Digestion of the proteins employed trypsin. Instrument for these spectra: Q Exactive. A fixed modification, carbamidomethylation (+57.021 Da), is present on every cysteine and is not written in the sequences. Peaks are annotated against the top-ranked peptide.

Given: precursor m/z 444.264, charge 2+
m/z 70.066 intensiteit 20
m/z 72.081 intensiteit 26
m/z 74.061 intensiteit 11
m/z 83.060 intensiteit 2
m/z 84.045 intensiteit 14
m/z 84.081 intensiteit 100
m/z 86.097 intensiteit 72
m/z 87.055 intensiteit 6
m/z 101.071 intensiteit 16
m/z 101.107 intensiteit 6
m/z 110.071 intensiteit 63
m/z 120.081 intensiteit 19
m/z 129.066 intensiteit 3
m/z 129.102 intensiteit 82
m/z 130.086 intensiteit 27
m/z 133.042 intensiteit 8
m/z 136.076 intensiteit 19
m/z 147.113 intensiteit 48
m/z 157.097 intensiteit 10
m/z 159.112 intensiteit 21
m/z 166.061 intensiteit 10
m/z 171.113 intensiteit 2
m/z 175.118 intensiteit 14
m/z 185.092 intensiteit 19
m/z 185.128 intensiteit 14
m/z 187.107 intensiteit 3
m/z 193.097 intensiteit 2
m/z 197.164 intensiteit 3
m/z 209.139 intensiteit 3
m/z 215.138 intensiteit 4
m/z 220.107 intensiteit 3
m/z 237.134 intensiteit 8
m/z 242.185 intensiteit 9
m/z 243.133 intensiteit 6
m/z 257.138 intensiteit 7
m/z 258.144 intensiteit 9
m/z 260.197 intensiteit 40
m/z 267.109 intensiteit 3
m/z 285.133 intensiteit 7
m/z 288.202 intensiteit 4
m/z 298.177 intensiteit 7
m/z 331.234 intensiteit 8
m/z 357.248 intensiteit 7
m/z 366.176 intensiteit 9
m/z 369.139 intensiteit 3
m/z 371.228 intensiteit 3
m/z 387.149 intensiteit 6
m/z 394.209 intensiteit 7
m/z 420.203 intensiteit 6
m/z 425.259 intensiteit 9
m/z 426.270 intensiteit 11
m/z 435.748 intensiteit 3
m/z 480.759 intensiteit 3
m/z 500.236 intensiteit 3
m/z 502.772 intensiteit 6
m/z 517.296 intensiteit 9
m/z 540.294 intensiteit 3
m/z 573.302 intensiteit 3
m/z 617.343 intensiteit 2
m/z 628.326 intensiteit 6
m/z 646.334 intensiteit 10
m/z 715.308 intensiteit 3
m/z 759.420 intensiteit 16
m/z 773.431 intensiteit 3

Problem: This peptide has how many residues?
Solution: Peptide length = 7 residues.

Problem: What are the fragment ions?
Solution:
- y(1)+ +K, 147.113
- y(2)+ +L, 260.197
- y(4)+ +EQ, 517.296
- y(5)+ +E, 646.334
- y(6)+ +L, 759.420
- b(2)+ +KL, 242.185
- b(3)+ +E, 371.228
- b(5)+ +EQ, 628.326
- y(1)-H2O+, 129.102
- y(1)-NH3+, 130.086
- a(1)+, 101.107
- parent-NH3++, 435.748
- EEQ-H2O internal, 369.139
- EEQ internal, 387.149
- LEEQ internal, 500.236
- Imm-E-H2O, 84.045
- Imm-K-NH3, 84.081
- Imm-L/I, 86.097
- Imm-Q, 101.071

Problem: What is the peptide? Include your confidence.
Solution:
1) KLEEQLK: 0.95

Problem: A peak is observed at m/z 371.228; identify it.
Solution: The signal at m/z 371.228 is annotated b(3)+: the first 3 residues (KLE), charge 1+.

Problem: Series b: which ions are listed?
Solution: b2, b3 and b5.